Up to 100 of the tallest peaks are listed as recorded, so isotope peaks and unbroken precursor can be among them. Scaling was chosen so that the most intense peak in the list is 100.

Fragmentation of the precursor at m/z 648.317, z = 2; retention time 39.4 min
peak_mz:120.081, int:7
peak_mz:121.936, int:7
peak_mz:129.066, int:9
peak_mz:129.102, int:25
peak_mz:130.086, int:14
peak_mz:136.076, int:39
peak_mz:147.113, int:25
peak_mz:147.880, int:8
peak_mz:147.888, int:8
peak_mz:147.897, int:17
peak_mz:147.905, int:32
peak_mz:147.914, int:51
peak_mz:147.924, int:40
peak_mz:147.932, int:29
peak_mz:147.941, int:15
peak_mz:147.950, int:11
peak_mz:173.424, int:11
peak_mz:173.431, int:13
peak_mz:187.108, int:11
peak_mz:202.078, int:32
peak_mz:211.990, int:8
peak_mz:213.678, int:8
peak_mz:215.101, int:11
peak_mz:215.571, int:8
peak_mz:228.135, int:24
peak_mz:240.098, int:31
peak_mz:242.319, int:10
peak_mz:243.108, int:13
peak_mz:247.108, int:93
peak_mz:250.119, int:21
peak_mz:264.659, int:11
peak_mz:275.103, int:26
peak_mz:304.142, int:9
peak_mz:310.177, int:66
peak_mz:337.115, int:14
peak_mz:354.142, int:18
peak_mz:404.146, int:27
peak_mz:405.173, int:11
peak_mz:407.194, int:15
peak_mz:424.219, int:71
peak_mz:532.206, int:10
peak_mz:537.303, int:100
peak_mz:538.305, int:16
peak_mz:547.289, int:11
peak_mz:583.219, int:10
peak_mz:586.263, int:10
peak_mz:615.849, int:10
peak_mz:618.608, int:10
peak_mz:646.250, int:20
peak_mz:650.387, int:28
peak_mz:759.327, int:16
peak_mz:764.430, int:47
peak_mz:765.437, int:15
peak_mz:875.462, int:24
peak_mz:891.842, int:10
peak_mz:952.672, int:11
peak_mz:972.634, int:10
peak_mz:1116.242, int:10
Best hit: [Gln->pyro-Glu]-QYEQNIINYK
Posterior probability: 0.99
PTMs: cyclisation to pyroglutamate on the N-terminus
Formula: C59H86N14O19
Share of listed intensity explained: 56%
Neutral mass: 1294.619 Da
Peak assignments: 129.102 is y1-H2O | 130.086 is y1-NH3 | 136.076 is Imm-Y | 147.113 is y1 | 228.135 is internal NI | 243.108 is internal QN | 247.108 is a2 | 275.103 is b2 | 310.177 is y2 | 404.146 is b3 | 407.194 is y3-NH3 | 424.219 is y3 | 532.206 is b4 | 537.303 is y4 | 538.305 is y4 isotope | 646.250 is b5 | 650.387 is y5 | 759.327 is b6 | 764.430 is y6 | 765.437 is y6 isotope | 875.462 is y7-NH3

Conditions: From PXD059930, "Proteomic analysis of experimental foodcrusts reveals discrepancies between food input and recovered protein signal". For digestion, trypsin was used. Measured on Orbitrap Fusion (HCD).